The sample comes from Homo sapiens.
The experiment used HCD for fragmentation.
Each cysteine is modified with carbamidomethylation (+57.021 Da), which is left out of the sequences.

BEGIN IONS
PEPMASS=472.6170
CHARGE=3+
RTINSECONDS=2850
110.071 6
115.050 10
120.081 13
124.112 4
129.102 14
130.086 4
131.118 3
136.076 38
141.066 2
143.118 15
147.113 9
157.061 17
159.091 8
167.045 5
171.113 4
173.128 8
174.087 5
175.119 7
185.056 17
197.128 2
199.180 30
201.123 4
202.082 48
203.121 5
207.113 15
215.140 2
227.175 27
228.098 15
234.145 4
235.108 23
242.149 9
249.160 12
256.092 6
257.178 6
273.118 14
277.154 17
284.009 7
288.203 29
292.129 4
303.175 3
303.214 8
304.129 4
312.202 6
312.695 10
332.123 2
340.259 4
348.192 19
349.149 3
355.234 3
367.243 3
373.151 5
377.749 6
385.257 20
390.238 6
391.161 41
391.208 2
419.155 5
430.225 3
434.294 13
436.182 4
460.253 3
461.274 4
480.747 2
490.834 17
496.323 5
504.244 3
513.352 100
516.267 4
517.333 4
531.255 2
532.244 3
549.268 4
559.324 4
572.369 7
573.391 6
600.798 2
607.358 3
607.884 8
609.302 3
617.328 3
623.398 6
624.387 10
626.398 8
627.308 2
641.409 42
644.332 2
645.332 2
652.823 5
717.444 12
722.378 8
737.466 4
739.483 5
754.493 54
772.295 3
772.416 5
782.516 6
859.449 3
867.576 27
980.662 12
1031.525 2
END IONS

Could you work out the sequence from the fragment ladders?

With m/z 472.6170 and charge 3+, the precursor has a neutral mass of 1414.829 Da.

y ladder, read from the C-terminal end, beginning with water plus a proton (19.018):
y1 147.113: +128.095 = K
y2 303.214: +156.101 = R
y4 513.352: +210.138 = a gap that could be L/I + P
y5 641.409: +128.057 = Q
y6 754.493: +113.084 = L/I
y7 867.576: +113.083 = L/I
y8 980.662: +113.086 = L/I
End of the y ladder to MH+: 435.17 = a gap (residues unknown)

b series read N-terminus first; origin at a proton (1.007):
b2 202.082: +201.075 = a gap that could be N + S
b3 273.118: +71.036 = A
b4 436.182: +163.064 = Y
b5 549.268: +113.086 = L/I

Together the steps give [gap 201.075]AYLLLQ[gap 210.138]RK, with each open stretch written as its mass. I and L are not distinguished.

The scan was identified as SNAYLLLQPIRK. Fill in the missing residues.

201.075: SN, 201.075 by calculation
210.138: PI, 210.137 by calculation
Peptide mass: 1414.830 Da (calculated).

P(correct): 99%
Ions assigned: 129.102 = y1-H2O, 130.086 = y1-NH3, 136.076 = imm. Y, 147.113 = y1, 174.087 = a2, 185.056 = b2-NH3, 199.180 = internal-LL-CO, 202.082 = b2, 207.113 = internal-AY-CO, 227.175 = internal-LL, 235.108 = internal-AY, 242.149 = internal-LQ, 249.160 = internal-YL-CO, 256.092 = b3-NH3, 257.178 = y4++, 273.118 = b3, 277.154 = internal-YL, 303.214 = y2, 312.695 = y5-NH3++, 340.259 = internal-LLL, 348.192 = internal-AYL, 349.149 = internal-NAY, 355.234 = internal-LLQ, 367.243 = internal-PIR, 377.749 = y6++, 390.238 = internal-YLL, 419.155 = b4-NH3, 434.294 = y7++, 436.182 = b4, 461.274 = internal-AYLL, 490.834 = y8++, 496.323 = y4-NH3, 513.352 = y4, 531.255 = b5-H2O, 532.244 = b5-NH3, 549.268 = b5, 572.369 = y9++, 607.884 = y10++, 624.387 = y5-NH3, 641.409 = y5, 737.466 = y6-NH3, 754.493 = y6, 867.576 = y7, 980.662 = y8